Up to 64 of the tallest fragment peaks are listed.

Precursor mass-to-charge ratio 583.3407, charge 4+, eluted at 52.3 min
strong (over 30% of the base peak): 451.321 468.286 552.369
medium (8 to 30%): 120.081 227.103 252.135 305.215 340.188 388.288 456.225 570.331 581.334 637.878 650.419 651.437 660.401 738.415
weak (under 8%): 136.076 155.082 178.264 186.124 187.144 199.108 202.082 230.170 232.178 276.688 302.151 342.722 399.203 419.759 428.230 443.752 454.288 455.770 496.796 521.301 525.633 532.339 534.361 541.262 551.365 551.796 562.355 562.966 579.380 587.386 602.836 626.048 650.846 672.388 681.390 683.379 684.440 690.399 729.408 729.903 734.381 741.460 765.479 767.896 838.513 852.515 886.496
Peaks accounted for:
y(2) 552.369
y(1) 451.321
internal PE 227.103
b(9)²⁺ 570.331
whole tag 305.215
internal GPP 252.135
internal PEI 340.188
b(5) 456.225
y(3) 651.437
immonium F 120.081
y(2)²⁺ 276.688
internal PGPPGK[+304.2071] 838.513
internal GP 155.082
internal PE-CO 199.108
internal PGK[+304.2071] 587.386
internal PPGK[+304.2071] 684.440
b(11)²⁺ 683.379
internal SN 202.082
y(5) 852.515
b(3) 302.151
b(4) 399.203
y(4) 765.479
a(5) 428.230
internal PEISN 541.262
y(2)-H2O 534.361
Top hit: FGPPGPPGK[+304.2071]PEISNVTK[+304.2071]
Confidence: 0.99
Precursor error: +2.0 ppm
Bond coverage: 10 of 16
Protein: Titin (Ttn, A2ASS6)
Location: 22358-22374
Protein's organism: Mus musculus
Observed mass: 2329.334 Da

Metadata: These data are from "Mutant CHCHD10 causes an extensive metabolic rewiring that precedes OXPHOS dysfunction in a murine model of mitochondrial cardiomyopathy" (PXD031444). Organism(s): Mus musculus. The peptides result from digestion with trypsin. The peptide ions were fragmented by HCD; the mass spectrometer was Orbitrap Fusion Lumos.